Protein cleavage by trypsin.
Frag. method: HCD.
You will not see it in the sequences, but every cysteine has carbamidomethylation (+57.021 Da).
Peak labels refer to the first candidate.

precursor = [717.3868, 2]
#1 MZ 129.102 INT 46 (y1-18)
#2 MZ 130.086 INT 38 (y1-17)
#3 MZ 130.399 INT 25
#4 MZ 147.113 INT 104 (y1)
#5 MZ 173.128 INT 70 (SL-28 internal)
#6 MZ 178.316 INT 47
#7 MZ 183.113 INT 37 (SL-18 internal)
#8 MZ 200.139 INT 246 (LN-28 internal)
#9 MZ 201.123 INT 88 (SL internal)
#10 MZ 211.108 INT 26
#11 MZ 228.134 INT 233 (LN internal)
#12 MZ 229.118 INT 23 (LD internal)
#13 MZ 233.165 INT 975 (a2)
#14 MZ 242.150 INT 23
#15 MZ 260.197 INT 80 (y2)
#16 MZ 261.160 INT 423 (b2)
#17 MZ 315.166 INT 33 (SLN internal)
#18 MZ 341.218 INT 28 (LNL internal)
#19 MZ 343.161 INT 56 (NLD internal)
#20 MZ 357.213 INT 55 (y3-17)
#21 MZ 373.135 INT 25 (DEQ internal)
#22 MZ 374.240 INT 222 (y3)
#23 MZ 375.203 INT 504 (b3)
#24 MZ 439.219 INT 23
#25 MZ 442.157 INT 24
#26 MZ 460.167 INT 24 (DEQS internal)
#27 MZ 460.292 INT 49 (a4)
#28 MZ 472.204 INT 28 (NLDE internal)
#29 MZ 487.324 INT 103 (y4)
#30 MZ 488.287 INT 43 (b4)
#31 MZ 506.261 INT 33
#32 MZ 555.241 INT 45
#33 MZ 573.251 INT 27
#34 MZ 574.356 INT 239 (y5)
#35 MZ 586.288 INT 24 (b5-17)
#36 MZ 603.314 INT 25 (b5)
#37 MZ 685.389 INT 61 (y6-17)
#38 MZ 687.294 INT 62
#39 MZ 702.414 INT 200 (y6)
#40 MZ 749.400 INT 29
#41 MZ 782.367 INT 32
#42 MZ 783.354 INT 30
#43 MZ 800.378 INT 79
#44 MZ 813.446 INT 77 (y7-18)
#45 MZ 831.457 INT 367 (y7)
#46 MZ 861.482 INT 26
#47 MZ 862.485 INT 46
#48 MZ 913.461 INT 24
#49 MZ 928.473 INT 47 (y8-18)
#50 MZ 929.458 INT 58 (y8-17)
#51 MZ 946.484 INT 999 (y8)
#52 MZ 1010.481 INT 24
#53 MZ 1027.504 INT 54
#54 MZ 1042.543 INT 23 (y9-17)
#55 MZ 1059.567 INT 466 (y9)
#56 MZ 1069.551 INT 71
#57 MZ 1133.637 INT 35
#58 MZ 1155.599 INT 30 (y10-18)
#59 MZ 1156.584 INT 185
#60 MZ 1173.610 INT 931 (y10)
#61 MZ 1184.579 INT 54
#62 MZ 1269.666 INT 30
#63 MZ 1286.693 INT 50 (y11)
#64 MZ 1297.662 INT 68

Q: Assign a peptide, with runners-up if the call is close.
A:
#1 FLNLDEQSLNIK	95%

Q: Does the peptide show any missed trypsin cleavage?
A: None present.

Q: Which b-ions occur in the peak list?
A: b2, b3, b4 and b5.

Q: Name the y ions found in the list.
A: y1, y2, y3, y4, y5, y6, y7, y8, y9, y10 and y11.